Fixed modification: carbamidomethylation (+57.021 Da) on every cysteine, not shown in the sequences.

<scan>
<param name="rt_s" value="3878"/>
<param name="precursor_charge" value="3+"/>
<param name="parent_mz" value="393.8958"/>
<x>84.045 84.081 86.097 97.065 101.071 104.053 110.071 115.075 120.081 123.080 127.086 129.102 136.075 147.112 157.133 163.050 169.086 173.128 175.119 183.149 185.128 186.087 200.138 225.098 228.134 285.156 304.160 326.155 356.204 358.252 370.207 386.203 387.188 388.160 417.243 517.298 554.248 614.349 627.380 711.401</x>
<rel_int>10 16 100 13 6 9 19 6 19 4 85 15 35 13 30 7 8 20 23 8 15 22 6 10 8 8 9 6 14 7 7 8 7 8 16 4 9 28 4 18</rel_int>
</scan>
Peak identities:
- y1, 147.112
- y4, 517.298
- y5, 614.349
- y6, 711.401
- y6^2, 356.204
- b2, 185.128
- b4, 370.207
- y1-H2O, 129.102
- y3-H2O, 386.203
- y3-NH3, 387.188
- a2, 157.133
- internal ANV, 285.156
- imm E-H2O, 84.045
- imm K-NH3, 84.081
- imm L/I, 86.097
- imm Q, 101.071
Likeliest peptide: AIANVPPIQEK (very high)
Mods: none | Bonds covered: 6 of 10 | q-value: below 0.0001 | Protein match: Crooked neck-like protein 1 (Crnkl1, P63154) | Position in protein: 356-366 | Species: Mus musculus | Precursor neutral mass: 1178.666 Da

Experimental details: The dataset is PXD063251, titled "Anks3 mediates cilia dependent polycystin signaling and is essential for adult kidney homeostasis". The sample material stems from Mus musculus. The sample: strain: Pkd1 flox/flox; Pax8rtTA; TetOCre; material: primary kidney cell culture; extract: anti-Anks3 immunoprecipitate, 75 kDa gel band. The protease used was trypsin. Spectra were acquired on Q Exactive Plus.